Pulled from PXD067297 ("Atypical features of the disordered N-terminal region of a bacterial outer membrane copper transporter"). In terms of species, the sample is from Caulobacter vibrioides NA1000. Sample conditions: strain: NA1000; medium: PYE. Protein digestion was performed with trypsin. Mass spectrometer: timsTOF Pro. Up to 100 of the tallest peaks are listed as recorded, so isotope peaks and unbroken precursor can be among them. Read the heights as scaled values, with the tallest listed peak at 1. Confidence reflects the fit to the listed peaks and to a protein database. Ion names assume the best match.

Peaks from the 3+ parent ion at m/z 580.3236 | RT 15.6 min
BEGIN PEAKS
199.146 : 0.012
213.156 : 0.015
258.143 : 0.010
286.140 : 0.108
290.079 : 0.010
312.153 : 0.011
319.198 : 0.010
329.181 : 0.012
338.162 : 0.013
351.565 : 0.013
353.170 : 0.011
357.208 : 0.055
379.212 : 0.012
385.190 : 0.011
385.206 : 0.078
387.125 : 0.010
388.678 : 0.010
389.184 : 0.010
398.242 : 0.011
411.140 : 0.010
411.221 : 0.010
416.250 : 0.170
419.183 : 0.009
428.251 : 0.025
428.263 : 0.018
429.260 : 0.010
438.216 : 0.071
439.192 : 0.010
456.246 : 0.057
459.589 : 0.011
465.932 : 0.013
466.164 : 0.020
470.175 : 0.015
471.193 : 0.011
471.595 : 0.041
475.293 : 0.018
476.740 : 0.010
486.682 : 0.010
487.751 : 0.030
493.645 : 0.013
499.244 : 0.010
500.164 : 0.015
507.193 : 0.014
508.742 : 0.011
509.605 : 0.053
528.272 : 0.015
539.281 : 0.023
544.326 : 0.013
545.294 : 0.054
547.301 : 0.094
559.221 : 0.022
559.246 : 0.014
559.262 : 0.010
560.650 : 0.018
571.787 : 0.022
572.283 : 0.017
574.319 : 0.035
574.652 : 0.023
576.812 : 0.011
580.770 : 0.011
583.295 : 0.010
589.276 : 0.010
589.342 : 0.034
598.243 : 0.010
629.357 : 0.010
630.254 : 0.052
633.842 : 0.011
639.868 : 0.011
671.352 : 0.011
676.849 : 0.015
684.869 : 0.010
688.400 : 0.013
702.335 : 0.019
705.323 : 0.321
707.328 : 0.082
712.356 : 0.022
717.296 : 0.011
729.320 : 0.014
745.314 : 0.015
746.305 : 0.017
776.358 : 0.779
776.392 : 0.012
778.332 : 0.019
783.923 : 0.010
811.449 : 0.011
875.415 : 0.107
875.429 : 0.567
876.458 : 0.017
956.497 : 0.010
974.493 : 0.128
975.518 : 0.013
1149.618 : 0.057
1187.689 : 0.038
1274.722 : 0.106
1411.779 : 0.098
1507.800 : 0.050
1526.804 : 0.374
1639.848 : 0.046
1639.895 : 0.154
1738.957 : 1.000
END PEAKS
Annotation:
y4	475.293
y5 +N	589.342
y10	1187.689
y11 +S	1274.722
y12 +H	1411.779
y13 +D	1526.804
y13^3	509.605
y14 +L	1639.895
y14^3	547.301
y11-NH3^2	629.357
y14-H2O^2	811.449
p-H2O^3	574.319
p	1738.957
p-H2O^3+i	574.652
Putative peptide: VLDHSTREIVNTAKR
Reliability: confident
Bonds covered: 7 of 14
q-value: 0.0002
Organism: Caulobacter vibrioides
Observed mass: 1737.949 Da
Order not fixed by the main ion series: T6-V10, T12-R15
Likely co-fragmented peptide: GEVVAC(+57.02)EPTAK [z=2] - b3 286.140, y3 319.198, b4 385.206, y4 416.250, b5 456.246, y5 545.294, y6 705.323, y7 776.358, y8 875.429, y9 974.493